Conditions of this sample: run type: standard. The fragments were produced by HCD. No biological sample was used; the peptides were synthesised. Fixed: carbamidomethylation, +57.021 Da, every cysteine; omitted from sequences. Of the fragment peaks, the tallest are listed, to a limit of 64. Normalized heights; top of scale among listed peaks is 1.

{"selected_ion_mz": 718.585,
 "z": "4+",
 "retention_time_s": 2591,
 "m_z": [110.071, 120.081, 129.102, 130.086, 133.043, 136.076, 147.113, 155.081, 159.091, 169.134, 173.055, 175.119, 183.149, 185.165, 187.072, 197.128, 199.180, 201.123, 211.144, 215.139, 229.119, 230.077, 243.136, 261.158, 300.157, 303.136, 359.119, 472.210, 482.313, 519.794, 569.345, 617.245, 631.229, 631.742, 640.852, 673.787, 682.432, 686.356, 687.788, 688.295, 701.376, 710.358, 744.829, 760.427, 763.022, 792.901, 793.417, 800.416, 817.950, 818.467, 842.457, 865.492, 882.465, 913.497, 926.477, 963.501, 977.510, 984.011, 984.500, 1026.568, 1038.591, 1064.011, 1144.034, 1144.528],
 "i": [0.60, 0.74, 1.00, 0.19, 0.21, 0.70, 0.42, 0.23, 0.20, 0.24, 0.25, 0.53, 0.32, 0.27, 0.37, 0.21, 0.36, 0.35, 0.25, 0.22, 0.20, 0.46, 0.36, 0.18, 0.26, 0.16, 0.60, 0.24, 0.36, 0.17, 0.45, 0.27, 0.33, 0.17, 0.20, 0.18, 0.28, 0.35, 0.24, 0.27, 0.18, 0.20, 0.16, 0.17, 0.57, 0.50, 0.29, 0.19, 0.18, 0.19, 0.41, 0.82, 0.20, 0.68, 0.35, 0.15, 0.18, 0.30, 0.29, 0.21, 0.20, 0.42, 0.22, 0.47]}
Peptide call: DGGELICCDGCPRAFHLACLSPPLR (confident, 99%)
Chemical formula: C120H191N37O37S4
Theoretical neutral mass: 2870.3084 Da
Bonds covered: 15 of 24
Measured neutral mass: 2870.311 Da
Residues the ladder does not order: D1-G2, C8-D9, G10-C11, P12-H16, P22-L24
Labelled peaks:
* 175.119 = y1
* 482.313 = y4
* 569.345 = y5
* 682.432 = y6
* 842.457 = y7
* 913.497 = y8
* 1026.568 = y9
* 817.950 = y14(2+)
* 926.477 = y16(2+)
* 1064.011 = y18(2+)
* 1144.034 = y19(2+)
* 763.022 = y19(3+)
* 173.055 = b2
* 230.077 = b3
* 359.119 = b4
* 472.210 = b5
* 760.427 = y13-H2O(2+)
* 300.157 = internal GEL
* 110.071 = imm(H)
* 120.081 = imm(F)
* 133.043 = imm(C(cam))
* 1144.528 = y19(2+) iso1